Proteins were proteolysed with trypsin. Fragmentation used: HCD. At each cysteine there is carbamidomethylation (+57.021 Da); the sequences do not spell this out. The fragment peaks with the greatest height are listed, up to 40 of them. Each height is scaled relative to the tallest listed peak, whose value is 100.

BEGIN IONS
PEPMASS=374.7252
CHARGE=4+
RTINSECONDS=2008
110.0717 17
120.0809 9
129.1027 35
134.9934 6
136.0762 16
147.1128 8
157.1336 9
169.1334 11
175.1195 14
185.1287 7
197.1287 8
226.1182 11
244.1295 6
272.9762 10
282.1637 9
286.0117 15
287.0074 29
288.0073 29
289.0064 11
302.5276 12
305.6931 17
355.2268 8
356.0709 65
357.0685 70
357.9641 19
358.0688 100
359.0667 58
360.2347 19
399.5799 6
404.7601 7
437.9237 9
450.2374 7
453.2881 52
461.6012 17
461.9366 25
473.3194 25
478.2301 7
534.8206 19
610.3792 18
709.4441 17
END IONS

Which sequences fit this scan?
LADKYPVVHIGKR (prob. 0.99)

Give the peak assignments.
453.2881  y8++
461.9366  y12+++ isotope
473.3194  y4
360.2347  y3
534.8206  y9++
610.3792  y5
709.4441  y6
461.6012  y12+++
305.6931  y5++
110.0717  H immonium
136.0762  Y immonium
175.1195  y1
302.5276  y8+++
437.9237  y11+++
157.1336  a2
355.2268  y6++
185.1287  b2
404.7601  y7++
478.2301  int. ADKY
399.5799  y10+++

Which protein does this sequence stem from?
Procollagen-lysine,2-oxoglutarate 5-dioxygenase 2 (PLOD2, O00469), residues 150 to 162.

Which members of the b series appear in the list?
b2.

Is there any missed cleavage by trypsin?
The peptide has 2, after K4 and K12.

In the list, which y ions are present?
y1, y3, y4, y5, y6, y7, y8, y9, y10, y11 and y12.